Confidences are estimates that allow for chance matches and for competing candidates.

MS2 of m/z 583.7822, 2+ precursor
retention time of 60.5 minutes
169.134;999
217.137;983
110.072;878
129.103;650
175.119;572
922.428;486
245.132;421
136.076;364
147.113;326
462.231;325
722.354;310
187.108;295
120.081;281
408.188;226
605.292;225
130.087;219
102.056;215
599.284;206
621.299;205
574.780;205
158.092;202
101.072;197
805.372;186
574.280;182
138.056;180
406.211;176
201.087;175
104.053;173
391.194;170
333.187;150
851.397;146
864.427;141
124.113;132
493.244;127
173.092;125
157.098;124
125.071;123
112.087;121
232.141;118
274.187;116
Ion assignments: 102.056 is immonium E | 104.053 is immonium M | 129.103 is y1-H2O | 130.087 is y1-NH3 | 147.113 is y1 | 217.137 is a2 | 245.132 is b2 | 406.211 is y3 | 493.244 is y4 | 574.780 is prec-H2O²⁺ | 621.299 is y6 | 722.354 is y7 | 851.397 is y8 | 922.428 is y9
Peptide matches:
1. IMAETGASC(+57.02)VK (0.99)
Mods: carbamidomethylation on C9 | Molecular formula: C47H83N13O17S2 | Calculated mass: 1165.5471 Da | Precursor mass error: +2.3 ppm | Backbone bonds with an ion: 7 of 10 | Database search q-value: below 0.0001 | From protein: 3-methyl-2-oxobutanoate hydroxymethyltransferase (panB, Q7WER7) | Location: 108-118 | Organism: Bordetella bronchiseptica | Stretches of unproven order: I1-M2, G6-A7, C9-V10

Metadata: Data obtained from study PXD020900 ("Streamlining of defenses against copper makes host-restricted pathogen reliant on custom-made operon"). Sample source (organism): Bordetella bronchiseptica. Recorded for this sample: material: cells; medium: Stainer-Scholte medium. Proteins were digested with trypsin. Instrument for these spectra: Q Exactive.